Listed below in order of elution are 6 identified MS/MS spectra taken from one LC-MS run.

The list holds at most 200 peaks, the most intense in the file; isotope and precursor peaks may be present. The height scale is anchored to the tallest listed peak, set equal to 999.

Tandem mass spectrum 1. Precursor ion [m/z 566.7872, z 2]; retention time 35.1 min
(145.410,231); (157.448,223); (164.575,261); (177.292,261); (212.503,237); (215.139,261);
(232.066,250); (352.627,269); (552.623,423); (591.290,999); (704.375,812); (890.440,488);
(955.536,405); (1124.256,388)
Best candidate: EIDALGGQMAK
Confidence: 90%
Mods: none | Calculated mass: 1131.5594 Da | Intensity explained: 46% | Cleavages seen: 3 of 10 | From protein: tRNA uridine 5-carboxymethylaminomethyl modification enzyme MnmG (mnmG, P64229) | Protein positions: 60-70 | Species: Staphylococcus aureus | Residues the ladder does not order: E1-I2, D3-A4, G6-K11
Labelled peaks: 215.139 a2; 591.290 y6; 704.375 y7; 890.440 y9

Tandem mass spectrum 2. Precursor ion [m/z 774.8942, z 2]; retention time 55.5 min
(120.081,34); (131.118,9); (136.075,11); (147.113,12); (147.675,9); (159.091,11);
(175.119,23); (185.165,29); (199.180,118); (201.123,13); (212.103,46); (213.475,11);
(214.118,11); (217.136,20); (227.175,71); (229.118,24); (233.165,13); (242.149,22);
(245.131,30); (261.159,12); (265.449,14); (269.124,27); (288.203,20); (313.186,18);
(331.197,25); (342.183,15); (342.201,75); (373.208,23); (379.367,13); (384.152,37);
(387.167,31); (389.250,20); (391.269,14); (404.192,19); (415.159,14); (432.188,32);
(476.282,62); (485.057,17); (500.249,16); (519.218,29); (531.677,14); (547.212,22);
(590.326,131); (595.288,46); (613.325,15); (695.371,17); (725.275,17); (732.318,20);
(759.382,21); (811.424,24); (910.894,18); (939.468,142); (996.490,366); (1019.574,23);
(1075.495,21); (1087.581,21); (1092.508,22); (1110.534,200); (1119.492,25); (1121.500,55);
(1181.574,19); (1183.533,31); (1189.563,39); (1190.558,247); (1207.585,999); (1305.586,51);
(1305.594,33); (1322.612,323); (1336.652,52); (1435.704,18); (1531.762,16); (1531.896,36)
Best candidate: ILDPNGYWNSTLR
Confidence: 99%
Mods: none | Calculated mass: 1547.7732 Da | Intensity explained: 76% | Cleavages seen: 11 of 12 | From protein: Uncharacterized leukocidin-like protein 1 (SAV2004, Q99SN8) | Protein positions: 96-108 | Species: Staphylococcus aureus | Residues the ladder does not order: Y7-W8
Labelled peaks: 136.075 imm. Y; 159.091 imm. W; 175.119 y1; 199.180 a2; 201.123 int LD-CO; 212.103 int PN; 227.175 b2; 229.118 int LD; 269.124 int PNG; 288.203 y2; 342.201 b3; 384.152 int DPNG; 389.250 y3; 432.188 int PNGY; 476.282 y4; 590.326 y5; 595.288 y10-H2O++; 759.382 y6-NH3; 939.468 y7; 996.490 y8; 1110.534 y9; 1190.558 y10-NH3; 1207.585 y10; 1305.586 y11-NH3; 1322.612 y11; 1435.704 y12

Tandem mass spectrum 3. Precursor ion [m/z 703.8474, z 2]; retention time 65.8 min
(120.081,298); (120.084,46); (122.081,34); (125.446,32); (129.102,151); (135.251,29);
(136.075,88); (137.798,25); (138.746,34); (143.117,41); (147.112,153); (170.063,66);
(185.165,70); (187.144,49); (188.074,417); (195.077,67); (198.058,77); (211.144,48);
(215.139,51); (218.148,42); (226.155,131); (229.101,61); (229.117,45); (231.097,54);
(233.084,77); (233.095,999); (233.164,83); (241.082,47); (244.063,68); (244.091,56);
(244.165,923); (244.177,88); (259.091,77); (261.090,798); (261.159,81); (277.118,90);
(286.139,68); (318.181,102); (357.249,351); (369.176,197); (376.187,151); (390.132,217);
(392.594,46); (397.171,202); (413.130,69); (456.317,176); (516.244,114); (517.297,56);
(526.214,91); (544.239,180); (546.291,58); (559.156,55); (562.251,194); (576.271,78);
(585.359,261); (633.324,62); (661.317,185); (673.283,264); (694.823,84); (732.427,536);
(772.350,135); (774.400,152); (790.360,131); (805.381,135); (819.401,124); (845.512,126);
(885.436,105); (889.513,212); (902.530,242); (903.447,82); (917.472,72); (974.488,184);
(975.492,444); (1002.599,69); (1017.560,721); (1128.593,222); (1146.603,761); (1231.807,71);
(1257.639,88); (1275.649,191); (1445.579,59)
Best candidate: MEEDGLFEVLPK
Confidence: 99%
Mods: none | Calculated mass: 1405.6799 Da | Intensity explained: 60% | Cleavages seen: 11 of 11 | From protein: Small ribosomal subunit protein uS2 (rpsB, P66543) | Protein positions: 120-131 | Species: Staphylococcus aureus | Residues the ladder does not order: none
Labelled peaks: 120.081 imm. F; 129.102 y1-H2O; 147.112 y1; 211.144 int LP; 226.155 y2-H2O; 229.117 int EV; 231.097 int EE-CO; 233.095 a2; 233.164 int LF-CO; 241.082 int EE-H2O; 244.165 y2; 259.091 int EE; 261.090 b2; 261.159 int LF; 277.118 int FE; 286.139 int DGL; 318.181 int GLF; 357.249 y3; 376.187 int FEV; 390.132 b3; 456.317 y4; 585.359 y5; 732.427 y6; 845.512 y7; 902.530 y8; 1017.560 y9; 1128.593 y10-H2O; 1146.603 y10; 1257.639 y11-H2O; 1275.649 y11

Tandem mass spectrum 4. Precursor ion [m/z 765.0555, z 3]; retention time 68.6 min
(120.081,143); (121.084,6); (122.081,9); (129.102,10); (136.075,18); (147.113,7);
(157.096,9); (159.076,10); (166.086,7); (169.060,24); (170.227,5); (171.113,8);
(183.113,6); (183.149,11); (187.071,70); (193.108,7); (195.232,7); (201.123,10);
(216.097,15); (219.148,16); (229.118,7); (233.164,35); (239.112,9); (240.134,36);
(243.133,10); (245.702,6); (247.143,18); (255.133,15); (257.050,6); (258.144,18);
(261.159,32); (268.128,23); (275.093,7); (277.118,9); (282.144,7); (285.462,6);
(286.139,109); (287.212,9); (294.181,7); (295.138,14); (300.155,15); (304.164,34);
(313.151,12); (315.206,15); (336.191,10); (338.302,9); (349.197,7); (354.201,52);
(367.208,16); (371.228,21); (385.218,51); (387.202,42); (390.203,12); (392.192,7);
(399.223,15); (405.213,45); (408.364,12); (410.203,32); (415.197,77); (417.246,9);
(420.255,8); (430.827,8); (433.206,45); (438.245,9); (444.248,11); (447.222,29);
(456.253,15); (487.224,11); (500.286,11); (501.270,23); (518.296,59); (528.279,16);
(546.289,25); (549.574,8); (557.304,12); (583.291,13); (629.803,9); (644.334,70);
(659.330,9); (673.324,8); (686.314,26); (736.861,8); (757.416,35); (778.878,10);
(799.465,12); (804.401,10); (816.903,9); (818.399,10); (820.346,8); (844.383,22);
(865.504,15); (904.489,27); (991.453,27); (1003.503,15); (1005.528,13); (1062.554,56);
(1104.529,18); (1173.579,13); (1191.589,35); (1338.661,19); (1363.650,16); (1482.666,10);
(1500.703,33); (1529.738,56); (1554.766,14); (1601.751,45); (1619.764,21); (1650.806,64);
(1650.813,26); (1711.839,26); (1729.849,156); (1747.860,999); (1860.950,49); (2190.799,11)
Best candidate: EGVFLPPSQFEGTFLSTAHTK
Confidence: 99%
Mods: none | Calculated mass: 2292.1426 Da | Intensity explained: 72% | Cleavages seen: 16 of 20 | Residues the ladder does not order: E1-G2, P7-Q9, H19-T20
Labelled peaks: 120.081 imm. F; 121.084 imm. F 13C; 129.102 y1-H2O; 147.113 y1; 157.096 int GV; 159.076 a2; 169.060 b2-H2O; 183.113 int LS-H2O; 187.071 b2; 201.123 int LS; 216.097 int SQ; 219.148 int VF-CO; 233.164 int FL-CO; 239.112 int HT; 247.143 int VF; 258.144 a3; 261.159 int FL; 268.128 b3-H2O; 277.118 int FE; 282.144 int PPS; 286.139 b3; 295.138 int PSQ-H2O; 304.164 int GVF; 313.151 int PSQ; 367.208 y3-H2O; 385.218 y3; 405.213 a4; 410.203 int PPSQ; 415.197 b4-H2O; 417.246 int GVFL; 433.206 b4; 438.245 y4-H2O; 456.253 y4; 518.296 a5; 528.279 b5-H2O; 546.289 b5; 557.304 y5; 644.334 y6; 686.314 int PPSQFE; 757.416 y7; 816.903 y15-H2O++; 904.489 y8; 1005.528 y9; 1062.554 y10; 1173.579 y11-H2O; 1191.589 y11; 1338.661 y12; 1650.813 y15; 1729.849 y16-H2O; 1747.860 y16; 1860.950 y17

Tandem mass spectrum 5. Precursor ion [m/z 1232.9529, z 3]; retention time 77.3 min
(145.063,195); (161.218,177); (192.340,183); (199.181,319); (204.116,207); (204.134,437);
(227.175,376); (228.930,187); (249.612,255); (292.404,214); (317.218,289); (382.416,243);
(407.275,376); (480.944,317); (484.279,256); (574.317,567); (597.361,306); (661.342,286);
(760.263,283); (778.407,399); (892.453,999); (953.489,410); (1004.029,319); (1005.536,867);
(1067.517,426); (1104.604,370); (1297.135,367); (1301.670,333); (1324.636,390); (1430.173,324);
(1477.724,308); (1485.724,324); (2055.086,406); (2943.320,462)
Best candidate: LLEQLNQPEAHLYQIDVQSDEEVINGFEQIGK
Confidence: 90%
Mods: none | Calculated mass: 3695.8319 Da | Intensity explained: 51% | Cleavages seen: 12 of 31 | Residues the ladder does not order: E3-Q4, N6-D16, V17-S19, D20-E22, G26-F27, E28-Q29, G31-K32
Labelled peaks: 199.181 a2; 204.134 y2; 227.175 b2; 317.218 y3; 484.279 b4; 574.317 y5; 597.361 b5; 778.407 y7; 892.453 y8; 953.489 b16++; 1005.536 y9; 1104.604 y10; 1297.135 b22++; 1477.724 y13

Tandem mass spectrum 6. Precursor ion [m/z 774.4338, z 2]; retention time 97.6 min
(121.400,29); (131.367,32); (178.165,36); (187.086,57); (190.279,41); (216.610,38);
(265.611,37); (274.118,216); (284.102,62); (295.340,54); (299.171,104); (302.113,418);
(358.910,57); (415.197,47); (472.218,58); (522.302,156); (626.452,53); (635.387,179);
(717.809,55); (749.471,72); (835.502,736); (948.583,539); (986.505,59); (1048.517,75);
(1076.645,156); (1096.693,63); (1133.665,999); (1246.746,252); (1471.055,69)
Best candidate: DWLGQISLISFLR
Confidence: 99%
Mods: none | Calculated mass: 1546.8508 Da | Intensity explained: 83% | Cleavages seen: 7 of 12 | From protein: Tyrosine--tRNA ligase (tyrS, Q99TD5) | Protein positions: 126-138 | Species: Staphylococcus aureus | Residues the ladder does not order: D1-W2, S7-L8, S10-R13
Labelled peaks: 274.118 a2; 284.102 b2-H2O; 299.171 int LGQ; 302.113 b2; 415.197 b3; 472.218 b4; 522.302 y4; 635.387 y5; 835.502 y7; 948.583 y8; 1076.645 y9; 1133.665 y10; 1246.746 y11

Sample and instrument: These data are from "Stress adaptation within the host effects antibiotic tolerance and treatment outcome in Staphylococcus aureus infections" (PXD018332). organism=Staphylococcus aureus. Sample details: extract: insoluble protein fraction, trypsin digest. Enzyme used for proteolysis: trypsin. Acquired on Q Exactive.